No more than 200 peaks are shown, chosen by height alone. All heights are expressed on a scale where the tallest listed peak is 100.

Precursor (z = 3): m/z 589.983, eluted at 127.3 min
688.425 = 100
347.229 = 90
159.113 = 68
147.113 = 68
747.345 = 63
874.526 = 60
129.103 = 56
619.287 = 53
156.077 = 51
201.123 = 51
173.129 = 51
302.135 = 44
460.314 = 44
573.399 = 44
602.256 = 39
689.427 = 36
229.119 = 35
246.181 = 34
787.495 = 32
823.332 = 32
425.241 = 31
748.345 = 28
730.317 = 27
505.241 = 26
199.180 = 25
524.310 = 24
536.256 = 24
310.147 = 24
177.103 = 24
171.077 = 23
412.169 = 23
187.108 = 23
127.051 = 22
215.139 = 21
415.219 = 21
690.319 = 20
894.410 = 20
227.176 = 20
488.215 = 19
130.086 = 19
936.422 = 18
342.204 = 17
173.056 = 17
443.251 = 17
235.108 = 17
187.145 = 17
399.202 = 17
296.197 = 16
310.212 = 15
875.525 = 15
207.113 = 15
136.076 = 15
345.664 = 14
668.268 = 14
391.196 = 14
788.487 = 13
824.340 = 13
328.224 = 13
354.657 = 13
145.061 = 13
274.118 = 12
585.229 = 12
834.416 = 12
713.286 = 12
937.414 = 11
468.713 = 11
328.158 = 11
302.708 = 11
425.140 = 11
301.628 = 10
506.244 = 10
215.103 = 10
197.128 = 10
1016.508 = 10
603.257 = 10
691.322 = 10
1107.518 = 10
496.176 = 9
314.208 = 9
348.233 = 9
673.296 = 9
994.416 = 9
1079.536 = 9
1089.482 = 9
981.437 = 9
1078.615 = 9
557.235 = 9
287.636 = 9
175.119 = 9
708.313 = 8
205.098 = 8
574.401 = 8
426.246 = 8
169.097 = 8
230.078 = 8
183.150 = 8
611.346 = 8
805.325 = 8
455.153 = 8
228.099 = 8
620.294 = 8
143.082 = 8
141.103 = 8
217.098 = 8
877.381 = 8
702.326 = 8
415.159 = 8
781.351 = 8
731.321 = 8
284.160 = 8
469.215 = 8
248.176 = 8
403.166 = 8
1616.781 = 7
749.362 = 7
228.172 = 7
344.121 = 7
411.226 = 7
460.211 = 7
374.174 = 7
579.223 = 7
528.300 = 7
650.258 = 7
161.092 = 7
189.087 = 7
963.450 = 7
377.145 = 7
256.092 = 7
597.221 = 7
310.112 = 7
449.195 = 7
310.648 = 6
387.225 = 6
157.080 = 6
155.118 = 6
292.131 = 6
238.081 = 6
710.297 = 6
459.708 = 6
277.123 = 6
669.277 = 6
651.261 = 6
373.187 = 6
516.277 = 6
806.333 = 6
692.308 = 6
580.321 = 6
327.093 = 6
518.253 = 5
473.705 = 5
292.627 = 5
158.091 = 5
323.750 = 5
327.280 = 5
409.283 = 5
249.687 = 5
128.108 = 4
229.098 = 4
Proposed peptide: KFDNNAGFSVDLITVK
Reliability: 99%
Molecular formula: C80H126N20O25; Share of listed intensity explained: 66%; Species: Caenorhabditis elegans; Order not fixed by the main ion series: K1-D3
Fragment ions: y(1)-18 at 129.103, y(1)-17 at 130.086, y(1) at 147.113, int SV-28 at 159.113, int SV-18 at 169.097, int TV-28 at 173.129, int GF-28 at 177.103, int SV at 187.108, int IT-28 at 187.145, int IT-18 at 197.128, int LI-28 at 199.180, int TV at 201.123, int GF at 205.098, int FS-28 at 207.113, int VD at 215.103, int IT at 215.139, int FS-18 at 217.098, int LI at 227.176, y(2)-18 at 228.172, int DL at 229.119, int DN at 230.078, int FS at 235.108, y(2) at 246.181, a(2) at 248.176, int GFS-18 at 274.118, int GFS at 292.131, int ITV-18 at 296.197, int SVD at 302.135, b(5)(2+) at 310.147, int LIT-18 at 310.212, b(5)(2+)+i at 310.648, int ITV at 314.208, int LIT at 328.224, int DLI at 342.204, int DNN at 344.121, b(6)(2+) at 345.664, y(3) at 347.229, y(3)+i at 348.233, b(3)-18 at 373.187, b(7)(2+) at 374.174, int FDN at 377.145, b(3) at 391.196, int DNNA at 415.159, int SVDL at 415.219, int DLIT at 443.251, y(4) at 460.314, b(4)-17 at 488.215, b(4) at 505.241, b(4)+i at 506.244, y(5) at 573.399, y(5)+i at 574.401, b(5)-17 at 602.256, b(5)-17+i at 603.257, b(5) at 619.287, b(5)+i at 620.294, b(6)-17 at 673.296, y(6) at 688.425, y(6)+i at 689.427, b(6) at 690.319, b(6)+i at 691.322, b(7)-17 at 730.317, b(7)-17+i at 731.321, b(7) at 747.345, b(7)+i at 748.345, y(7) at 787.495, y(8) at 874.526, y(8)+i at 875.525, b(8)-17 at 877.381, b(8) at 894.410, b(9) at 981.437, y(10) at 1078.615

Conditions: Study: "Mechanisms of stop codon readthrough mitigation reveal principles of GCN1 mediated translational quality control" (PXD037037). Species in the dataset: Caenorhabditis elegans and Homo sapiens. The proteins underwent trypsin digestion. Acquired on Q Exactive HF with HCD.